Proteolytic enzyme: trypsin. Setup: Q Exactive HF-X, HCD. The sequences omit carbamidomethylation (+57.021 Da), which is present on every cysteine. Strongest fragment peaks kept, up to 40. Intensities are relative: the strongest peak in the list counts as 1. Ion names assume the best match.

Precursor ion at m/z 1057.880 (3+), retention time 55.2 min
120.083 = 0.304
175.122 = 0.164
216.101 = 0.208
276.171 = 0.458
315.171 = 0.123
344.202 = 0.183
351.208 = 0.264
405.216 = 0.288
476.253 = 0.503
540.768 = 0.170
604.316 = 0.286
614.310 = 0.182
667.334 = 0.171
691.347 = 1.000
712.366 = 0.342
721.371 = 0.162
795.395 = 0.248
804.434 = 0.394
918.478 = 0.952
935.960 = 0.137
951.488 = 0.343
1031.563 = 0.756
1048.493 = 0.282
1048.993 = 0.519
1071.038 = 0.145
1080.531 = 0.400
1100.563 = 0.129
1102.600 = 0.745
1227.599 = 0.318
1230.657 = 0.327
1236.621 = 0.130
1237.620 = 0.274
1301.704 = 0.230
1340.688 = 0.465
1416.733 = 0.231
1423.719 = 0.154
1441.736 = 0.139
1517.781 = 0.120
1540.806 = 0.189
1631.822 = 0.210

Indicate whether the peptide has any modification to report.
Nope.

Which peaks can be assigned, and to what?
ion	m/z
y1	175.122
y2	276.171
y3	405.216
y4	476.253
y5	604.316
y6	691.347
y7	804.434
y8	918.478
y9	1031.563
y10	1102.600
y11	1230.657
y12	1301.704
y13	1416.733
y14	1517.781
y15	1631.822
b6	667.334
b7	795.395
b9	951.488
b10	1080.531
b10 2+	540.768
b11	1227.599
b11 2+	614.310
b12	1340.688
b13	1441.736
b13 2+	721.371
b14	1540.806
b17 2+	935.960
b20 2+	1071.038
b13-H2O	1423.719
b13-H2O 2+	712.366
internal NT	216.101
internal TVN	315.171
immonium F	120.083

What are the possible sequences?
MIEHGVQGVEFITVNTDAQALNLSQAETR
Est. probability: 0.99

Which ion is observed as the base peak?
The signal at m/z 691.347 corresponds to y6, namely the last 6 residues (SQAETR), charge 1+.

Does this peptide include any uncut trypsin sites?
None present.

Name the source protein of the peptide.
Cell division protein FtsZ (ftsZ, A0A1D2K4K9, Brochothrix thermosphacta), residues 30 to 58.